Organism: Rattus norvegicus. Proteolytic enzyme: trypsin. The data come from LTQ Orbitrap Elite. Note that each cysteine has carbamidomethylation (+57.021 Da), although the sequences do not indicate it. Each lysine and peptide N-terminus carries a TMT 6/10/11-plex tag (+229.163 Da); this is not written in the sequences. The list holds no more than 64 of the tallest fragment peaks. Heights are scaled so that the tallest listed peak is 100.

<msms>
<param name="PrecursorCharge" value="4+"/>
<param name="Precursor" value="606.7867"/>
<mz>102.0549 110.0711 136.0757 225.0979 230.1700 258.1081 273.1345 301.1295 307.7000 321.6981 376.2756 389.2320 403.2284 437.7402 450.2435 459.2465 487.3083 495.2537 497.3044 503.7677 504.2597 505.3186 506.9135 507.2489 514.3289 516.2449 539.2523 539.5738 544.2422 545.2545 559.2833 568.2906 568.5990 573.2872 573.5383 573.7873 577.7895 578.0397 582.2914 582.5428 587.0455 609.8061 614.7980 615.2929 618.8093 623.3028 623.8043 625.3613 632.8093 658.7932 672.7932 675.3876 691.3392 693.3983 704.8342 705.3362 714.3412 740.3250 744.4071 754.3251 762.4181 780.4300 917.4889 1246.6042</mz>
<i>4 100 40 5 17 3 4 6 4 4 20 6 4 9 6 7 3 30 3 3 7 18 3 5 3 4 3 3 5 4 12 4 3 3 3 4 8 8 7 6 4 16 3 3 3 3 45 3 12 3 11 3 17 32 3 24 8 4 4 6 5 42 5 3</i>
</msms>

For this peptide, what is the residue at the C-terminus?
The residue is lysine (K).

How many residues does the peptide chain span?
It contains 15 residues.

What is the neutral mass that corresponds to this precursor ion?
2423.118 Da, the result of (m/z minus 1.00728) times 4.

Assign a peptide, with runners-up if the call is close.
RQQYS[Phospho]DQEYHSSTEK (0.99)

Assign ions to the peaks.
102.05 [immonium E]; 110.07 [immonium H]; 136.08 [immonium Y]; 225.10 [internal HS]; 230.17 [intact tag]; 258.11 [internal QE]; 273.13 [internal YH-CO]; 301.13 [internal YH]; 321.70 [b3++]; 376.28 [y1]; 403.23 [b4++]; 437.74 [b5-H3PO4++]; 450.24 [y6-H2O++]; 459.25 [y6++]; 487.31 [y2-H2O]; 495.25 [b6-H3PO4++]; 497.30 [b2-NH3]; 505.32 [y2]; 514.33 [b2]; 544.24 [b6++]; 559.28 [b7-H3PO4++]; 582.29 [precursor-H3PO4++++]; 582.54 [precursor-H3PO4++++ isotope]; 623.80 [b8-H3PO4++]; 625.36 [b3-NH3]; 672.79 [b8++]; 675.39 [y4-H2O]; 693.40 [y4]; 705.34 [b9-H3PO4++]; 754.33 [b9++]; 762.42 [y5-H2O]; 780.43 [y5]; 917.49 [y6]; 1246.60 [b8-H3PO4]

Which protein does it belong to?
Tight junction protein 2 (Tjp2, A0ABK0LFN1), residues 468 to 482; number of other genes with the same peptide: 2.

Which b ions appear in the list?
b2, b3, b4, b6, b8 and b9.